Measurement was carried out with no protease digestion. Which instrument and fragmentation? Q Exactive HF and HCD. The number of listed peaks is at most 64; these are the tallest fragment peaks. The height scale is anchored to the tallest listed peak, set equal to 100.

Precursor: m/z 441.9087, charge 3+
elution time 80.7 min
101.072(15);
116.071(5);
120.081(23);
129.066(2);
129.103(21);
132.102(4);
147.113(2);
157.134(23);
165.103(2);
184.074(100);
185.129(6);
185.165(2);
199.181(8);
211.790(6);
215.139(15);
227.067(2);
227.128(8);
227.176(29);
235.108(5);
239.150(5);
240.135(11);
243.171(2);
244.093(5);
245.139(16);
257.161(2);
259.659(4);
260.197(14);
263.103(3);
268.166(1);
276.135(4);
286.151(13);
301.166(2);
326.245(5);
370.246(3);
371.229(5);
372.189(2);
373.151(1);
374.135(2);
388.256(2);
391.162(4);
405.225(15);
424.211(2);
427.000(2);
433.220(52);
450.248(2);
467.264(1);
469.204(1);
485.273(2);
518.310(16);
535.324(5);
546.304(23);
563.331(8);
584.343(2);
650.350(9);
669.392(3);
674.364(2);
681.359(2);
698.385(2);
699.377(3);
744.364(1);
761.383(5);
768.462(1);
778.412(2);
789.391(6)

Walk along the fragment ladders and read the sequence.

Since the precursor at m/z 441.9087 has charge 3+, its neutral mass is 1322.704 Da.

y ladder (C-terminus first), start = water + proton (19.018):
y1 132.102: +113.084 = L/I
y2 260.197: +128.095 = K
y3 388.256: +128.059 = Q
y4 535.324: +147.068 = F
y5 650.350: +115.026 = D
y6 778.412: +128.062 = Q
From: last y ion; to: whole peptide (MH+); difference: 545.30 = a gap of unknown composition

b ions: N-terminus first, starting mass one proton (1.007):
b2 286.151: +285.144 = maybe E + R, or V + W; order not shown
b3 433.220: +147.069 = F
b4 546.304: +113.084 = L/I
b5 674.364: +128.060 = Q
b6 789.391: +115.027 = D

These singly charged ions give only part of the sequence: {285.144}FLQDFQKL. Mass does not tell L from I, so L stands for either.

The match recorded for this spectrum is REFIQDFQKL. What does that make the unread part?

285.144: RE, 285.144 by calculation
Peptide mass: 1322.698 Da (calculated).

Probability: 0.99
Peak labels:
ion	m/z
immonium Q	101.072
immonium F	120.081
y1	132.102
y2-NH3	243.171
y2	260.197
y4^2	268.166
b2	286.151
y3-H2O	370.246
y3-NH3	371.229
y3	388.256
internal QDF	391.162
a3	405.225
b3	433.220
a4	518.310
y4	535.324
b4	546.304
y5	650.350
b5	674.364
y6-NH3	761.383
y6	778.412
b6	789.391